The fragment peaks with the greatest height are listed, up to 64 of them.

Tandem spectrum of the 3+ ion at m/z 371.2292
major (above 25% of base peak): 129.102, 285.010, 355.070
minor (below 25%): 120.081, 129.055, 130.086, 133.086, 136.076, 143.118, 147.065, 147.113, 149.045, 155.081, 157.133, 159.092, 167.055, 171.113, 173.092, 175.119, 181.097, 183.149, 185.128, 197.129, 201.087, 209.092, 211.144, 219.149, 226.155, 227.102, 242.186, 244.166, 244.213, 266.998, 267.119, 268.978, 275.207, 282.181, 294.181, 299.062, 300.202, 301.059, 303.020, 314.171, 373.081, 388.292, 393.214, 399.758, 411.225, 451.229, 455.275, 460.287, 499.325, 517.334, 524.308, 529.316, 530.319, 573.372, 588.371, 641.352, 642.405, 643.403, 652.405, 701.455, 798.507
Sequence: LAEPLAELKK
Probability correct: 0.99
Next best: none found
Modifications: none; Precursor mass error: +0.8 ppm; Bond coverage: 8 of 9; Source protein: Short chain dehydrogenase family protein (EHI_165070, C4M1Y9); Organism: Entamoeba histolytica; Measured neutral mass: 1110.666 Da; Residues whose order the peaks leave open: L1-A2
Fragment assignments: y1 at 147.113; y2 at 275.207; y3 at 388.292; y4 at 517.334; y5 at 588.371; y6 at 701.455; y7 at 798.507; y7 2+ at 399.758; b2 at 185.128; b3 at 314.171; b4 at 411.225; b5 at 524.308; y1-H2O at 129.102; y1-NH3 at 130.086; y4-H2O at 499.325; y8-H2O 2+ at 455.275; b4-H2O at 393.214; a2 at 157.133; int. PLA at 282.181; int. PLAELK at 652.405

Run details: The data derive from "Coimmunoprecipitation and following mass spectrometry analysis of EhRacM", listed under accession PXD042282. The specimen is from Entamoeba histolytica HM-1:IMSS. The sample: strain: HM-1:IMSS; material: trophozoites; genotype: empty vector (pEhEx-HA mock); treatment: DSP crosslinking; medium: BIS medium; extract: anti-HA co-immunoprecipitation eluate. Proteins were subjected to digestion with trypsin. Acquisition instrument: Orbitrap Fusion Lumos.